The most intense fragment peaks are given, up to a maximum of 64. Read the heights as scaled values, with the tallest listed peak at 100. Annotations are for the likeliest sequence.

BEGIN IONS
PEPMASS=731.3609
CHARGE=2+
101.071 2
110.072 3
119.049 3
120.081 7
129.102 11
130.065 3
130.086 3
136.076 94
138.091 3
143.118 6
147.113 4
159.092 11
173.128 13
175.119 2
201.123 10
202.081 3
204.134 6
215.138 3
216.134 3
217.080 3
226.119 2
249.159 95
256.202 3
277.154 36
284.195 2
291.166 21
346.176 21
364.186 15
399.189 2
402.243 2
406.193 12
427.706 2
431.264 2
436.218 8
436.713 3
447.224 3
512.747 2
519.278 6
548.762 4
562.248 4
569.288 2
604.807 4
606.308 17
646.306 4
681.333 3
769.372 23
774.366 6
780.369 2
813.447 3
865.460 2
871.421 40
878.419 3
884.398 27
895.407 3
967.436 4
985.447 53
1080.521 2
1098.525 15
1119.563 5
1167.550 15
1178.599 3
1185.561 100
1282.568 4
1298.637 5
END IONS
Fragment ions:
147.113 y1
406.193 y3
519.278 y4
606.308 y5
769.372 y6
884.398 y7
985.447 y8
1098.525 y9
1185.561 y10
1298.637 y11
277.154 b2
364.186 b3
129.102 y1-H2O
130.086 y1-NH3
216.134 y2-H2O
967.436 y8-H2O
1080.521 y9-H2O
1167.550 y10-H2O
346.176 b3-H2O
249.159 a2
173.128 internal-LS-CO
201.123 internal-LS
215.138 internal-LT
217.080 internal-TD
136.076 imm Y
Peptide candidates:
- YLSLTDYSLD[+57.0215]SK (about even, 60%)
- anything else (about even, 40%)
Observed mass: 1460.707 Da

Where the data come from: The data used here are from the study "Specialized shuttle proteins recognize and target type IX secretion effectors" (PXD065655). Sample from Flavobacterium johnsoniae. Sample conditions: strain: CJ1827 (streptomycin-resistant derivative of ATCC 17061); material: cell lysate; medium: Casitone Yeast Extract (CYE); extract: anti-GFP co-immunoprecipitation after DSSO cross-linking. Digestion of the proteins employed trypsin. The data come from Q Exactive Plus. Fragment peaks have been charge-reduced to 1+ wherever their charge could be determined.